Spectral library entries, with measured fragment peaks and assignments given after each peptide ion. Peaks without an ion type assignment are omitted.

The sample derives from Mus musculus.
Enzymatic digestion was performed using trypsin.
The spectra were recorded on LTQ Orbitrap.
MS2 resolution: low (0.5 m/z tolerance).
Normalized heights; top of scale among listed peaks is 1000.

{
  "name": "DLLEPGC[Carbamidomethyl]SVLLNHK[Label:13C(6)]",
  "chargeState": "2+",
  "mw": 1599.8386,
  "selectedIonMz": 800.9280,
  "mass_to_charge": [342.25,404.29,471.25,565.68,621.32,630.30,743.43,757.40,1112.60,1130.58,1131.58,1259.66],
  "rel": [48,40,66,494,244,102,133,90,62,1000,45,56],
  "assignment": ["b3","y3","b4","y10(2+)","y11-18(2+)","y5","y13(2+)","a7","y10-18","y10","y10 M+1","y11"]
}
Estimated probability: 99%

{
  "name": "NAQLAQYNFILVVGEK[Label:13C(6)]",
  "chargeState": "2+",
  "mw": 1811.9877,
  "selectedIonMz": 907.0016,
  "mass_to_charge": [314.07,339.32,427.20,438.40,481.29,498.23,537.27,609.39,626.36,650.52,763.62,772.37,789.38,814.64,849.81,898.06,1024.80,1025.62,1163.57,1164.51,1187.46,1188.48,1276.57,1277.55,1315.58,1316.78,1358.65,1369.69,1375.56,1376.58,1386.67,1387.76,1457.66,1474.49,1475.56,1499.79,1500.88],
  "rel": [197,482,240,435,187,287,343,180,330,380,170,242,263,543,151,253,309,148,252,181,841,461,216,139,1000,585,145,152,465,303,896,540,250,801,819,508,264],
  "assignment": ["b3","y3","b4","y4","b5-17","b5","y5","b6-17","b6","y6","y7","b7-17","b7","y14(2+)","y15(2+)","p-18(2+)","y9","y9 M+1","b10","b10 M+1","y10","y10 M+1","b11","b11 M+1","y11","y11 M+1","b12-17","y12-17","b12","b12 M+1","y12","y12 M+1","b13-17","b13","b13 M+1","y13","y13 M+1"]
}
Estimated probability: 99%

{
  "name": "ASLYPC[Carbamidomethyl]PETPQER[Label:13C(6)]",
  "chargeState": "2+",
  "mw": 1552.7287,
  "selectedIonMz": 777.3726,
  "mass_to_charge": [254.17,272.20,407.13,435.09,511.68,535.21,560.19,636.23,641.90,692.23,698.35,768.44,862.19,863.26,1019.28,1020.26,1116.38,1119.46,1120.49],
  "rel": [23,32,70,64,30,99,681,86,227,73,23,59,327,39,63,14,17,1000,108],
  "assignment": ["b3-18","b3","a4","b4","y8(2+)","y4","y9(2+)","y5","y10(2+)","b6","y11(2+)","p-18(2+)","y7","y7 M+1","b9","b9 M+1","b10","y9","y9 M+1"]
}
Estimated probability: 99%

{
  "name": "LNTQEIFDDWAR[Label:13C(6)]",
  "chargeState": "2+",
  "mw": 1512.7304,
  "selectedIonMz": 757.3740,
  "mass_to_charge": [438.11,553.24,568.33,569.31,586.17,643.79,650.25,668.15,681.19,682.16,699.20,700.22,748.26,815.30,816.16,829.24,846.28,928.58,944.23,961.38,1057.42,1185.40,1286.49,1316.46],
  "rel": [136,185,103,116,105,206,94,481,185,268,448,82,576,1000,61,224,116,421,64,138,275,179,356,103],
  "assignment": ["y3","y4","b5-18","b5-17","b5","y10(2+)","y5-18","y5","b6-18","b6-17","b6","b6 M+1","p-18(2+)","y6","y6 M+1","b7-17","b7","y7","b8-17","b8","y8","y9","y10","b11-17"]
}
Estimated probability: 99%

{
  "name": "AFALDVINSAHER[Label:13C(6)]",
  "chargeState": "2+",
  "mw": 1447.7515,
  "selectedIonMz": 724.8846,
  "mass_to_charge": [290.10,447.32,466.24,500.14,518.33,523.78,580.47,587.26,605.30,606.42,615.94,617.29,689.36,701.34,716.04,815.51,832.29,833.40,931.42,1046.51,1047.54,1139.42,1159.46,1230.46,1268.47],
  "rel": [110,233,83,132,250,89,248,53,267,79,389,269,131,167,415,125,1000,119,460,579,58,139,133,62,113],
  "assignment": ["b3","y3","y8(2+)","b5-18 or y4-18","y4 or b5","y9(2+)","y10(2+)","y5-18","y5","y5 M+1","y11(2+)","b6","y12(2+)","y6-18","p-18(2+)","y7-17","y7","y7 M+1","y8 or b9","y9","y9 M+1","b11","y10","y11","b12"]
}
Estimated probability: 99%

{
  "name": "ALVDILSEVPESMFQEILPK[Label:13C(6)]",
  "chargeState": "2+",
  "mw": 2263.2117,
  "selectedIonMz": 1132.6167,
  "mass_to_charge": [494.29,823.25,841.32,842.22,880.37,881.39,922.12,940.26,941.36,1098.29,1324.65,1366.69,1423.83,1552.77,1639.63,1752.93,1901.96,1996.78],
  "rel": [24,83,156,43,48,25,110,414,44,61,1000,30,285,80,98,33,209,37],
  "assignment": ["b5-18","b8-18","b8","b8 M+1","y7","y7 M+1","b9-18","b9","b9 M+1","y9","y11","b13-18","y12","y13","y14","y15","b17","b18-18"]
}
Estimated probability: 99%